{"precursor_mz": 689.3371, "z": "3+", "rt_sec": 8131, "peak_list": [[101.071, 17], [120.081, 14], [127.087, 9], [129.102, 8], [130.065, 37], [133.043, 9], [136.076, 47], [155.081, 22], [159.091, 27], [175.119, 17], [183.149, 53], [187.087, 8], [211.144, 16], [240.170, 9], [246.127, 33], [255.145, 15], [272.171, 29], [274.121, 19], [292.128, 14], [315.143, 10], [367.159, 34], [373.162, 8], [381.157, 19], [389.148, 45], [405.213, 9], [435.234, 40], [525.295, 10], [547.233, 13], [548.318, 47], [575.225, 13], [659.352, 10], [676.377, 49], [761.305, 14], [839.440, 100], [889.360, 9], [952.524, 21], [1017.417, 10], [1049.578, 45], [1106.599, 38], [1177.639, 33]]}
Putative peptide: C[Carbamidomethyl]LDWWQAGPIYQIYPR [99%]
PTMs: carbamidomethylation on C1; Molecular formula: C98H136N24O24S; Calculated monoisotopic mass: 2064.9880 Da; Backbone bonds with an ion: 14 of 15; Source protein: Amino acid transporter heavy chain SLC3A1 (Slc3a1, Q91WV7); Taxon: Mus musculus; Precursor neutral mass: 2064.989 Da
Annotation:
imm(Q): 101.071
GP-CO internal: 127.087
a1: 133.043
imm(Y): 136.076
GP internal: 155.081
imm(W): 159.091
y1: 175.119
PI-CO internal: 183.149
PI internal: 211.144
a2: 246.127
y2-NH3: 255.145
y2: 272.171
b2: 274.121
YQ internal: 292.128
WQ internal: 315.143
WW internal: 373.162
b3: 389.148
IYQ internal: 405.213
y3: 435.234
y8++: 525.295
a4: 547.233
y4: 548.318
b4: 575.225
y5-NH3: 659.352
y5: 676.377
b5: 761.305
y6: 839.440
b6: 889.360
y7: 952.524
b8: 1017.417
y8: 1049.578
y9: 1106.599
y10: 1177.639

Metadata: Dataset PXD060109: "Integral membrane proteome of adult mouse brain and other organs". The sample was obtained from Mus musculus. Sample conditions: genotype: wild type; material: kidney; extract: integral membrane fraction (carbonate-extracted); time: adult. The sample was digested using trypsin.